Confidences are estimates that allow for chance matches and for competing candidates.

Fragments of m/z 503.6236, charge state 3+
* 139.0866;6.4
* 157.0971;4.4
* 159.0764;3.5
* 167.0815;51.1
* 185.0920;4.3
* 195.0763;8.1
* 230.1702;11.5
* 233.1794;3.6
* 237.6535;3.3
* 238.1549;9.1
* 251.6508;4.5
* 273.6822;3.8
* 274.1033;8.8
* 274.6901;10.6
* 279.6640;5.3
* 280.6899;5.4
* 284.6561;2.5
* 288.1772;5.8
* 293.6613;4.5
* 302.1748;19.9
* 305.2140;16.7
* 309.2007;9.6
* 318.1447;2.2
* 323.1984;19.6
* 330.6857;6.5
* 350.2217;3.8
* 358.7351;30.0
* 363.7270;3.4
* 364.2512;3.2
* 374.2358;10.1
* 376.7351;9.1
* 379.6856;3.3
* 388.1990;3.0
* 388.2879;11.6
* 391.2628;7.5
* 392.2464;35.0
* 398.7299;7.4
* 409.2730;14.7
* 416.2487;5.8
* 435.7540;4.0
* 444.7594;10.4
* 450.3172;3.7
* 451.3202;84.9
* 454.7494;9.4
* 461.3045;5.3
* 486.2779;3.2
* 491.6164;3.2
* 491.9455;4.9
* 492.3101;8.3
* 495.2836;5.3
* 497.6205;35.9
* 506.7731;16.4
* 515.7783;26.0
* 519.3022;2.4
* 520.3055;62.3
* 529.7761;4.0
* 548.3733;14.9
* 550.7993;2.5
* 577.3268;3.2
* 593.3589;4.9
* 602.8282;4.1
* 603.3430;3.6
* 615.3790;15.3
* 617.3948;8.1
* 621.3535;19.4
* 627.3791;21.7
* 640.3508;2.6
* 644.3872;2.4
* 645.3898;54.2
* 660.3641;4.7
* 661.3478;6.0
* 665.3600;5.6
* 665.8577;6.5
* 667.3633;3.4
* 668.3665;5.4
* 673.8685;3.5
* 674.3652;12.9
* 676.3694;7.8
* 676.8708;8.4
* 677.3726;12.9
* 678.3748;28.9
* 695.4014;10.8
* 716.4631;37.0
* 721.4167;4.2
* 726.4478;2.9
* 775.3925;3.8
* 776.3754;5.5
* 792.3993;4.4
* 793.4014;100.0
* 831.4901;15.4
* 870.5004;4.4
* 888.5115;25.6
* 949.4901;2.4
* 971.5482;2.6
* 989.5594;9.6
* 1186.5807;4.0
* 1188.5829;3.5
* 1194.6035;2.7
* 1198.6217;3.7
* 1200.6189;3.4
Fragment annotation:
y1	451.3202
y2	548.3733
y2(2+)	274.6901
y3	617.3948
y3(2+)	309.2007
y4	716.4631
y4(2+)	358.7351
y5	831.4901
y5(2+)	416.2487
y6	888.5115
y6(2+)	444.7594
y7	989.5594
y7(2+)	495.2836
b1	392.2464
b2	520.3055
b3	621.3535
b4	678.3748
b5	793.4014
y4-NH3(2+)	350.2217
y6-H2O	870.5004
y6-H2O(2+)	435.7540
y7-H2O	971.5482
y7-H2O(2+)	486.2779
y8-NH3(2+)	550.7993
b3-H2O	603.3430
b4-H2O	660.3641
b4-NH3	661.3478
b5-H2O	775.3925
b5-NH3	776.3754
a1	364.2512
a2	492.3101
a3	593.3589
prec-H2O(3+)	497.6205
internal S[Dehydrated]P-CO	139.0866
internal TG	159.0764
internal S[Dehydrated]P	167.0815
internal TGD	274.1033
tag ion	305.2140
Top candidate: [TMTpro]-SQTGDVS[Dehydrated]PK[TMTpro] (good)
Chemical formula: C53[13C]14H111N13[15N]4O21; Theoretical neutral mass: 1507.8492 Da; Error: -0.1 ppm; Intensity explained: 59%; Cleavages seen: 8 of 8; Protein match: Arf-GAP with SH3 domain, ANK repeat and PH domain-containing protein 1 (ASAP1, Q9ULH1); Taxon: Homo sapiens

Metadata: The sample derives from Homo sapiens. Conditions of this sample: run type: fraction series; extract: Fe-NTA phosphopeptide enrichment; fraction: 4. The digest was prepared with trypsin. Mass spectrometer: Orbitrap Ascend. Fragmentation method: HCD.